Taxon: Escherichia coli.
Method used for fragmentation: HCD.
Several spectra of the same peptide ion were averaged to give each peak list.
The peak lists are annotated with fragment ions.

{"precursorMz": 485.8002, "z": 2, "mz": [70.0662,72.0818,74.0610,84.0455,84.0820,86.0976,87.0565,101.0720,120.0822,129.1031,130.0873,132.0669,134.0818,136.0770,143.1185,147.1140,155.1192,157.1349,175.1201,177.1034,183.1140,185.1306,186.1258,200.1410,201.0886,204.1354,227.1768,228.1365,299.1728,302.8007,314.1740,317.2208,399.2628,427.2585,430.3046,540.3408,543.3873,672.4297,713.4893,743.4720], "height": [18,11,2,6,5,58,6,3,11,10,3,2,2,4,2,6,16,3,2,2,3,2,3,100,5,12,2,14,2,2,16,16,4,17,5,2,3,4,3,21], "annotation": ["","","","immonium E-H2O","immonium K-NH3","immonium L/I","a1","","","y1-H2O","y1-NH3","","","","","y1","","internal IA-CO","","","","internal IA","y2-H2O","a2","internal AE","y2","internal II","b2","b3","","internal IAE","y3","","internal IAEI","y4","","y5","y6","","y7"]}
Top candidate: [Carbamidomethyl]-GIAEIIIGK - almost certain
Mods: carbamidomethylation on the N-terminus
Molecular formula: C44H79N11O13
Calculated monoisotopic mass: 969.5859 Da
Share of listed intensity explained: 78%
Cleavages seen: 7 of 8
Stretches of unproven order: G1-I2